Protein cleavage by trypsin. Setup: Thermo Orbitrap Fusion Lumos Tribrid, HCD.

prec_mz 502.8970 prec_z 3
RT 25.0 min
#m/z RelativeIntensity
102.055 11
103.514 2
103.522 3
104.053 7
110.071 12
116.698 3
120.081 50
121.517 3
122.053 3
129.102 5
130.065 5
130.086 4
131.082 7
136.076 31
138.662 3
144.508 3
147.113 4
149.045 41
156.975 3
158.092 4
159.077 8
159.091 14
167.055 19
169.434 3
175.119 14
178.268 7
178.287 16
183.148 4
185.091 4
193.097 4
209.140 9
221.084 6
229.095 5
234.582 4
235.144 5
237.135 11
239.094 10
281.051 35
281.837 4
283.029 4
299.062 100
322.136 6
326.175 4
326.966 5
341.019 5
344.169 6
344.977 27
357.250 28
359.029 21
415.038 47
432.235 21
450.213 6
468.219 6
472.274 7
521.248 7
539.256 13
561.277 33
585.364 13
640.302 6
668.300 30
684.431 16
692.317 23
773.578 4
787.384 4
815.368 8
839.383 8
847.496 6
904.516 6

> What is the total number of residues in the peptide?
The peptide has 13 residues.

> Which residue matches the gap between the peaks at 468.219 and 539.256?
The spacing of 71.037 matches alanine (A), whose residue mass is 71.037.

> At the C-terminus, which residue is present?
R (arginine).

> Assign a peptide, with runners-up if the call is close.
HVGSSAEFMEAWR [almost certain]

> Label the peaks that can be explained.
175.119  y1
432.235  y3
561.277  y4
692.317  y5
839.383  y6
237.135  b2
468.219  b5
539.256  b6
668.300  b7
815.368  b8
158.092  y1-17
344.169  y2-17
450.213  b5-18
521.248  b6-18
209.140  a2
640.302  a7
102.055  imm. E
104.053  imm. M
110.071  imm. H
120.081  imm. F
159.091  imm. W